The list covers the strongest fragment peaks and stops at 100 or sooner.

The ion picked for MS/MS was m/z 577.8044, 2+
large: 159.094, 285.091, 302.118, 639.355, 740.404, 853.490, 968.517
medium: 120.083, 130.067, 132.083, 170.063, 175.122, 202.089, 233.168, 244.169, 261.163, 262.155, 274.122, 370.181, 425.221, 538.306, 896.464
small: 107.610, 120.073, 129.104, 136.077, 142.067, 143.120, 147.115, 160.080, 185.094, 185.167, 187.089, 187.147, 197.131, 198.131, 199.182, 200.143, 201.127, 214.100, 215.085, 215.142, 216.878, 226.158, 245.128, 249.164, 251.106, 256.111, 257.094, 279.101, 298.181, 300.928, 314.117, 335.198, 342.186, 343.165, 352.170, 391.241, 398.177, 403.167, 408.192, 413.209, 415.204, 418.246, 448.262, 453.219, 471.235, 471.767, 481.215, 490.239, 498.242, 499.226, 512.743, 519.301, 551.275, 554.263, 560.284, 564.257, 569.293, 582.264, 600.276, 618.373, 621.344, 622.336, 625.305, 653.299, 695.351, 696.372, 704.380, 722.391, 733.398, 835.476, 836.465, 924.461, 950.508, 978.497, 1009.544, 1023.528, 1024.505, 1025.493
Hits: {"WDLTTIYSR": "99%"}
Modified residues: none; Chemical formula: C53H79N13O16; Error: +15.1 ppm; Intensity explained: 54%; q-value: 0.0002; From protein: Gfo/Idh/MocA family oxidoreductase (BTBSAS_160018, A0A1D2KBP8); Residues: 26-34; Neutral mass: 1153.594 Da; Residues whose order the peaks leave open: none
Peak identities:
imm W: 159.09
y6: 740.40
y7: 853.49
b2: 302.12
y5: 639.36
y8: 968.52
y3: 425.22
y4: 538.31
y2: 262.16
a2: 274.12
y1: 175.12
b3: 415.20
y3-NH3: 408.19
precursor-NH3(2+): 569.29
imm Y: 136.08
internal-LT-CO: 187.15
internal-LT: 215.14
y8-H2O: 950.51
y7-H2O: 835.48
y6-H2O: 722.39
b4-H2O: 498.24
y2-NH3: 245.13
internal-YS: 251.11
internal-LT-H2O: 197.13
y5-H2O: 621.34
y7-NH3: 836.47
y7-H2O(2+): 418.25

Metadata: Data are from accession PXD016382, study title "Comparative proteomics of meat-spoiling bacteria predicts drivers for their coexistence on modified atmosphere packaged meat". Conditions of this sample: material: bacterial cells; medium: meat simulation medium; time: exponential growth phase. Peptides were produced with trypsin as the protease. Spectra were acquired by HCD fragmentation; the instrument was Q Exactive HF-X.